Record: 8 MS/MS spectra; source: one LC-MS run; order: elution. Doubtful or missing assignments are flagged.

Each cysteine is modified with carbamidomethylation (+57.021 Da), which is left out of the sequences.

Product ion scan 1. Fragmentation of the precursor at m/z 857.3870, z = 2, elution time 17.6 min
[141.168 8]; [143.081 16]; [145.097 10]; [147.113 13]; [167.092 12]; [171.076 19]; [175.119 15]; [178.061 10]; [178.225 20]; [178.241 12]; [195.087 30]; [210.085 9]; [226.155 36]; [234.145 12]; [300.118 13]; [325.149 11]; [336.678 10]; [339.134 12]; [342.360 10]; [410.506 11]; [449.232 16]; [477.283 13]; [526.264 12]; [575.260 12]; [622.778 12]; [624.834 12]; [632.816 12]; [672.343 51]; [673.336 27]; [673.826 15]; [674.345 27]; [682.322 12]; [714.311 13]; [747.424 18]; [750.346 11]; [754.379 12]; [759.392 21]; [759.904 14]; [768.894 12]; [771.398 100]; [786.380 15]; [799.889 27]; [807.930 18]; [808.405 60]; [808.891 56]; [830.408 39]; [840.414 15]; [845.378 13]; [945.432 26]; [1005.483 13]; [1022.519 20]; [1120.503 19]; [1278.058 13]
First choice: AAQPKS(ph)LS(ph)PPQSQSK
ID confidence: confident, 98%
Formula: C66H114N20O29P2; Precursor mass error: +3.4 ppm; Bonds covered: 6 of 14
Explained peaks:
b2	143.08
y1	147.11
y2	234.15
y4	449.23
y12-H3PO4^2	673.34
y6	674.35
y7-NH3	754.38
y7	771.40
p-H3PO4^2	808.41
y8-H3PO4	840.41
b8-H3PO4	845.38
y10-H3PO4	1120.50

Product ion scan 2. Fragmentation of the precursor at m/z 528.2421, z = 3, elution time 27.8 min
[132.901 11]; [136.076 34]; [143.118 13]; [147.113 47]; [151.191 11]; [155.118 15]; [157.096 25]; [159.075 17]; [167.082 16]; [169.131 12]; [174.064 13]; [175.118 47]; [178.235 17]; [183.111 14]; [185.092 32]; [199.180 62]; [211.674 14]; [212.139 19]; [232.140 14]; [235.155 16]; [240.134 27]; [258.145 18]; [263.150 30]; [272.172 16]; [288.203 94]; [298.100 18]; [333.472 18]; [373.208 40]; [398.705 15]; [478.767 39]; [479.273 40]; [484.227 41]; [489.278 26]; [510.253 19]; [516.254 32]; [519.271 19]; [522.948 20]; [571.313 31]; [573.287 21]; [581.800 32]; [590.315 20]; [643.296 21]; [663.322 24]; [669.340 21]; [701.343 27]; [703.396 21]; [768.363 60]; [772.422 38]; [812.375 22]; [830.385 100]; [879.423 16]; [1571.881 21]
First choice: no confident match

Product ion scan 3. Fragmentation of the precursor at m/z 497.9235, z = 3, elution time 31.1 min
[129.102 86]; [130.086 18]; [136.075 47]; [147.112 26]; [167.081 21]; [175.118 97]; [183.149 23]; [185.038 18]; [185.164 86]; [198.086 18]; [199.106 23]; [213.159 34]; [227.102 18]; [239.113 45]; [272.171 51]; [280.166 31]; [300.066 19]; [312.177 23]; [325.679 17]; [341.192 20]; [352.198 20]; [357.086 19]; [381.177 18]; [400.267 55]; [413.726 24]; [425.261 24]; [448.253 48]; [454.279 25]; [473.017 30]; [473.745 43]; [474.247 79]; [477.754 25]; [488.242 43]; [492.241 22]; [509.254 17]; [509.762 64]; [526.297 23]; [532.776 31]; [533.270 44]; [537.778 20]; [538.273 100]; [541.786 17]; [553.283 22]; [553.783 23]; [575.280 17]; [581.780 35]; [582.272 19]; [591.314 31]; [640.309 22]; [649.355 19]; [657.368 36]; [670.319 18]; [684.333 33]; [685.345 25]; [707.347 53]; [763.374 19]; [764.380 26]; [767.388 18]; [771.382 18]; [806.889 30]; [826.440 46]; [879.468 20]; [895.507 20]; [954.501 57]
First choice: unidentified

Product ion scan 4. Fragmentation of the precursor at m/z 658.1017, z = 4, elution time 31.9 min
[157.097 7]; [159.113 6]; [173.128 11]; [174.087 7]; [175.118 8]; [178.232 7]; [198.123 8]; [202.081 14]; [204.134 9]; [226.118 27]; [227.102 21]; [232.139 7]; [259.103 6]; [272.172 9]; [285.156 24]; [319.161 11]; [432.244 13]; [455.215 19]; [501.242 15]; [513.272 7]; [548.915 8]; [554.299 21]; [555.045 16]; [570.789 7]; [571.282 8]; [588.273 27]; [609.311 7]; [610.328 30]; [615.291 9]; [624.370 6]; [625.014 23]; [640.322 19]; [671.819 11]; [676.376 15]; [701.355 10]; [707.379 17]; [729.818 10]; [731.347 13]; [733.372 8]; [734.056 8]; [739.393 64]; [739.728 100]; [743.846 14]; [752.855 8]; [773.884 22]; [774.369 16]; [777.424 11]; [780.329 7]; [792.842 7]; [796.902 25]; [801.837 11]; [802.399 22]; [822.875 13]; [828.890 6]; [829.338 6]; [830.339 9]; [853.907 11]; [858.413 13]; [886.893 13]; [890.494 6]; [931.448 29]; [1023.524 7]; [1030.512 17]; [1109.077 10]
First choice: SLGASEERLSPALGITWANQLLM(ox)R
ID confidence: doubtful, 30%
Explained peaks:
a2	173.13
y1	175.12
y5	676.38
y12-H2O^2	707.38
b10	1030.51
Further peaks fit a co-eluting peptide: GVQVETISPGDGR/2 at m/z 657.84, with b2 157.10, y2 232.14, b3 285.16, y5 501.24, y6 588.27, y7 701.36, y9 931.45

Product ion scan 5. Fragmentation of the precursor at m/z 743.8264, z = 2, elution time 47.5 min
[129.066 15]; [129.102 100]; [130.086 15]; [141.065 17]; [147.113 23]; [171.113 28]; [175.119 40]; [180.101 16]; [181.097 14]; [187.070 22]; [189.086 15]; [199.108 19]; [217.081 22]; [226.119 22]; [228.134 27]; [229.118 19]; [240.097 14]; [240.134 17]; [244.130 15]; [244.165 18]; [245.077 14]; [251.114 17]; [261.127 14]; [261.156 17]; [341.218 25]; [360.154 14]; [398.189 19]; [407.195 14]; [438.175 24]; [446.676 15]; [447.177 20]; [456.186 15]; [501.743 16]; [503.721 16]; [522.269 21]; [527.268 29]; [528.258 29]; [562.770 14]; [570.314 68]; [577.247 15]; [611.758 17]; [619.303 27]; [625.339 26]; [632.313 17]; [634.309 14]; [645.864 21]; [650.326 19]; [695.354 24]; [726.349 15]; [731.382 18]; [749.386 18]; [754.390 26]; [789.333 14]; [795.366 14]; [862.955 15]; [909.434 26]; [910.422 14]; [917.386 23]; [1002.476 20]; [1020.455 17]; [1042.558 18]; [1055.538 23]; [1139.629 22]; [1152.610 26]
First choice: not identified

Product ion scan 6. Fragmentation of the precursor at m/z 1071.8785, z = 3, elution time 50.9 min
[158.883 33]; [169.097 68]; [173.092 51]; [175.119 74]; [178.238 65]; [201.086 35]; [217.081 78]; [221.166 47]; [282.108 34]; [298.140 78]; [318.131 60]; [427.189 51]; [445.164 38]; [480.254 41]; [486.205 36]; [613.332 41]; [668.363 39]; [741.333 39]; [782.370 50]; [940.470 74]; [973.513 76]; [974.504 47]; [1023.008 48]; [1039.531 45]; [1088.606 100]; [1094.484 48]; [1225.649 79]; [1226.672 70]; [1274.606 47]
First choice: no peptide assigned

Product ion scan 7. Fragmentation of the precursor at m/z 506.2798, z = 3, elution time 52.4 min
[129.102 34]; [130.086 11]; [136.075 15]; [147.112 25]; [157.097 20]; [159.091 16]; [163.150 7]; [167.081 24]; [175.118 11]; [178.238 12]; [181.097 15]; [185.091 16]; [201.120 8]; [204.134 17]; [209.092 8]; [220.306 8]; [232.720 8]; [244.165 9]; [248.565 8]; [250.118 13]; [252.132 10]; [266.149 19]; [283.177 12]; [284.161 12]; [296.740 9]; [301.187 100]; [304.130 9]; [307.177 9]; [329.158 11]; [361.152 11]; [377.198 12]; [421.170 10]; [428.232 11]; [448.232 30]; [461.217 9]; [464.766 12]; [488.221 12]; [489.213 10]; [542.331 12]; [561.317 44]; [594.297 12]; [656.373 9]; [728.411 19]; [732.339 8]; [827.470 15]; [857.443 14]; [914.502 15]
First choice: KREELSNVLAAMR
ID confidence: fairly confident, 95%
Formula: C63H113N21O20S; Precursor mass error: -1.0 ppm; Bonds covered: 6 of 12
Explained peaks:
y1	175.12
y3	377.20
y4	448.23
y5	561.32
b5	656.37
b7	857.44

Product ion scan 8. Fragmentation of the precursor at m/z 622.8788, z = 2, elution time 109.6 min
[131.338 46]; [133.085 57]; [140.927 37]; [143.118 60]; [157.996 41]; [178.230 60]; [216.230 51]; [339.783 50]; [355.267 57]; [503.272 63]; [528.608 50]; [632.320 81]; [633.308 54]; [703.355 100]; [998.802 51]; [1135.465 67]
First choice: unidentified

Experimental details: Material from Mus musculus was analysed. Digested with trypsin. Which instrument and fragmentation? Orbitrap Fusion Lumos and HCD.